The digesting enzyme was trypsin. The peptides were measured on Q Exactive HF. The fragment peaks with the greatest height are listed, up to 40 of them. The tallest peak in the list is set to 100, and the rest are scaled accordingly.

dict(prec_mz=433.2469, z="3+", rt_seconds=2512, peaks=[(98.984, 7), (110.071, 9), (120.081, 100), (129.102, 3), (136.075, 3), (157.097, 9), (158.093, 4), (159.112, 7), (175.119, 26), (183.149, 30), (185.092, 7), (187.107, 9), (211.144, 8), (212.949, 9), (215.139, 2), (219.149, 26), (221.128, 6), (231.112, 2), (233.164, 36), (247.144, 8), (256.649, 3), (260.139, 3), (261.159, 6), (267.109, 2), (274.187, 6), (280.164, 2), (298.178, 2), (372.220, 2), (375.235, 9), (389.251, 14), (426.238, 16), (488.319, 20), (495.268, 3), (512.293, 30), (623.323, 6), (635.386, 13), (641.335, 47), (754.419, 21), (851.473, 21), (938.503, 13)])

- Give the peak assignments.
  120.081: F immonium, 641.335: y(5), 233.164: a(2), 512.293: y(4), 183.149: int(PI-CO), 219.149: int(FV-CO), 175.119: y(1), 851.473: y(7), 754.419: y(6), 426.238: y(7)++, 938.503: y(8), 375.235: y(3), 187.107: int(VS), 157.097: int(SP-CO), 110.071: H immonium, 247.144: int(FV), 211.144: int(PI), 159.112: int(VS-CO), 185.092: int(SP), 261.159: b(2), 274.187: y(2), 623.323: y(5)-H2O, 158.093: y(1)-NH3, 256.649: y(4)++, 495.268: y(4)-NH3, 280.164: int(SPI-H2O), 267.109: int(EH), 298.178: int(SPI)

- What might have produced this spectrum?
  IFVSPIEHTVR
ID confidence: 0.99
Other contenders: none

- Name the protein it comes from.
  Nitrogen regulatory protein P-II (SAMN04488557_3300, A0A1I7NSQ5, Hyphomicrobium facile), residues 91 to 101.

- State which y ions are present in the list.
  y1, y2, y3, y4, y5, y6, y7 and y8.

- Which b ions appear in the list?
  b2.